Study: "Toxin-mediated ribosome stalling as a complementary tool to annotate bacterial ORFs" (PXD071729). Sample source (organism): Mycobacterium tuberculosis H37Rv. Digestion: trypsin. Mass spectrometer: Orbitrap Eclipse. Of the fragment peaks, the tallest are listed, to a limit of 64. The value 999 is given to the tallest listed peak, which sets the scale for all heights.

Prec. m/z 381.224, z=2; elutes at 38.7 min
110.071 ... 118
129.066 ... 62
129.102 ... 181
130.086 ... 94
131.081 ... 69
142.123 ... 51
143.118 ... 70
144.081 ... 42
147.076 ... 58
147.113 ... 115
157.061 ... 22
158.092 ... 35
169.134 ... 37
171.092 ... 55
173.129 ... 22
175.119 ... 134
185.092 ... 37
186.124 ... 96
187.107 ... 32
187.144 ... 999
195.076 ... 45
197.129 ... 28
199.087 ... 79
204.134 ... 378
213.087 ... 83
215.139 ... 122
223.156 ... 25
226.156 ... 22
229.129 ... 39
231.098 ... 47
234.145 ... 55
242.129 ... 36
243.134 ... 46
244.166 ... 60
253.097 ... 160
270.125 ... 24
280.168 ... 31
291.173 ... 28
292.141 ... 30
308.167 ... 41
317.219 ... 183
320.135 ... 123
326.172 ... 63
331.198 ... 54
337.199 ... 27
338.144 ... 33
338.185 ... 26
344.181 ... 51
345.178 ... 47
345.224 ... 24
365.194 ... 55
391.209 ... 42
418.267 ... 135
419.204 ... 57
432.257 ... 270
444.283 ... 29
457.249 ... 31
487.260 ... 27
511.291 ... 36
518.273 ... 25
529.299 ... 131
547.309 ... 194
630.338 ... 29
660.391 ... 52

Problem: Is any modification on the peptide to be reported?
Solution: No modification to report.

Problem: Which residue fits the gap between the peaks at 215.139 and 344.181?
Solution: Peak-to-peak difference 129.042; matches glutamate (E), residue mass 129.043.

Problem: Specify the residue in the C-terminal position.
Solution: It is lysine (K).

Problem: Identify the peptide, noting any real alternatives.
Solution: TLETLGK
Estimated probability: 0.99
Also possible: none in contention

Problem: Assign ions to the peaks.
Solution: 187.14 is a2; 204.13 is y2; 547.31 is y5; 317.22 is y3; 129.10 is y1-18; 418.27 is y4; 529.30 is y5-18; 215.14 is b2; 147.11 is y1; 186.12 is y2-18; 130.09 is y1-17; 213.09 is int. ET-18; 326.17 is b3-18; 660.39 is y6; 344.18 is b3; 231.10 is int. ET; 243.13 is int. LE; 187.11 is y2-17; 197.13 is b2-18

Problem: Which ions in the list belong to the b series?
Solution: b2 and b3.

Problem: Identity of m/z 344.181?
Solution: m/z 344.181 is due to b3, that is, the first 3 residues (TLE), charge 1+.